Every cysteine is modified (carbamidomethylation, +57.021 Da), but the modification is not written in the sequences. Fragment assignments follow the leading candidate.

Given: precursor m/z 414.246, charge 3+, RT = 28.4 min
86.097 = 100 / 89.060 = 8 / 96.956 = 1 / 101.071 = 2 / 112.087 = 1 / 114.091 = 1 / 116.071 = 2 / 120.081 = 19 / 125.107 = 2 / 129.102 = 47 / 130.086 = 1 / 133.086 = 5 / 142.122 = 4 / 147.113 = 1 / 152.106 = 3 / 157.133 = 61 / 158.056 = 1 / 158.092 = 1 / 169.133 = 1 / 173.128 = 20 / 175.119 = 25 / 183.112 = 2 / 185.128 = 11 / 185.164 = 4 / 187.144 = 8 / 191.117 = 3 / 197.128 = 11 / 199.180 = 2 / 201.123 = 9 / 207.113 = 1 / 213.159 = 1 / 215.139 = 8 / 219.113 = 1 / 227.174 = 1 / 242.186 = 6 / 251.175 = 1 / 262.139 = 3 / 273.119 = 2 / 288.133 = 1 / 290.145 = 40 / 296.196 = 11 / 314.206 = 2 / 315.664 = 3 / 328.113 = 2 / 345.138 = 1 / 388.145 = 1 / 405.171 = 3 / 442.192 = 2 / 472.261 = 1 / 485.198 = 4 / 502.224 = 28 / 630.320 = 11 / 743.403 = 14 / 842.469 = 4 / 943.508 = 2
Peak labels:
175.119,y1
290.145,y2
405.171,y3
502.224,y4
630.320,y5
315.664,y5++
743.403,y6
842.469,y7
472.261,y8++
185.128,b2
158.092,y1-NH3
273.119,y2-NH3
388.145,y3-NH3
485.198,y4-NH3
157.133,a2
173.128,TV-CO internal
183.112,TV-H2O internal
185.164,VL-CO internal
187.144,LT-CO internal
197.128,LT-H2O internal
199.180,IL-CO internal
201.123,TV internal
213.159,VL internal
215.139,LT internal
227.174,IL internal
242.186,LK internal
296.196,LTV-H2O internal
314.206,LTV internal
328.113,PDD internal
86.097,Imm-L/I
112.087,Imm-R-NH3
First choice: AILTVLKPDDR (high)
Chemical formula: C55H97N15O17; Calculated monoisotopic mass: 1239.7187 Da; Intensity explained: 78%; Bonds covered: 9 of 10; Precursor neutral mass: 1239.716 Da

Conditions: The protease used was trypsin. Method used for fragmentation: HCD.